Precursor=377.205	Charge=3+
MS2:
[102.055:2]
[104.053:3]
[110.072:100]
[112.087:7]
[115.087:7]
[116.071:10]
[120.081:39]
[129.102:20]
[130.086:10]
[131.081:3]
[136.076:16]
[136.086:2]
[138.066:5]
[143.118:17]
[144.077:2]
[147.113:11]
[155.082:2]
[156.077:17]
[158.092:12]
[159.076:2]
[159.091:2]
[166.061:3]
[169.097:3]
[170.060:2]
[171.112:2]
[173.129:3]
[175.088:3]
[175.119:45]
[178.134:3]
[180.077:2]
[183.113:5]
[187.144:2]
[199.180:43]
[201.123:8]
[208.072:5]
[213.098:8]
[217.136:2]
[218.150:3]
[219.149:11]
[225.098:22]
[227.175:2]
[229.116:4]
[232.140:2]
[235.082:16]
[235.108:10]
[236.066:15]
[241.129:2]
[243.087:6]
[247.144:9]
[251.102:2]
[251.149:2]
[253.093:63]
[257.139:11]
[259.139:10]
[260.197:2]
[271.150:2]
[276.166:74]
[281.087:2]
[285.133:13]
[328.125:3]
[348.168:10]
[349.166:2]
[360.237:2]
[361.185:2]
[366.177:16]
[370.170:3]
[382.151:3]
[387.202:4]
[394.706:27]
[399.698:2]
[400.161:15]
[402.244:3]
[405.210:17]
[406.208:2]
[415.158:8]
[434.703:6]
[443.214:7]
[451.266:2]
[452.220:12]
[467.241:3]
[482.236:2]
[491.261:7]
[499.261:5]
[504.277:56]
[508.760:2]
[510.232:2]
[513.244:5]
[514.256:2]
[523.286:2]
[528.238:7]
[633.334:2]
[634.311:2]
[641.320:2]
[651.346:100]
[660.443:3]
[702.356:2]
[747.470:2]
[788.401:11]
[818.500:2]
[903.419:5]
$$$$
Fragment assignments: Imm-E = 102.055, Imm-H = 110.072, Imm-R-NH3 = 112.087, Imm-F = 120.081, y1-NH3 = 158.092, y1 = 175.119, a2 = 199.180, int ID-CO = 201.123, int FV-CO = 219.149, int DH-CO = 225.098, b2 = 227.175, int ID = 229.116, int FV = 247.144, int DH = 253.093, int HF-CO = 257.139, y2-NH3 = 259.139, y2 = 276.166, int HF = 285.133, int IDH = 366.177, y3-H2O = 387.202, y6++ = 394.706, int DHF = 400.161, y3 = 405.210, y7-H2O++ = 443.214, y7++ = 452.220, y4 = 504.277, y8++ = 508.760, int IDHF = 513.244, y5-H2O = 633.334, y5 = 651.346, y6 = 788.401
Best match: LIDHFVETR
Assignment confidence: high, 99%
Modified residues: none
Elemental formula: C51H80N14O15
Backbone bonds with an ion: 8 of 8
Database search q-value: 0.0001
Protein: Small ribosomal subunit protein mS47 (ehd3, Q1K7A4)
Location: 468-476
Taxon: Neurospora crassa

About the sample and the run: organism=Neurospora crassa. Sample conditions: strain: FGSC 2489; genotype: wild type; medium: Vogel's salts, pre-grown on 2% sucrose; treatment: glucomannodextrins; dose: 2 mM; time: 2 minute. Enzyme: trypsin. The spectra were recorded on Q Exactive.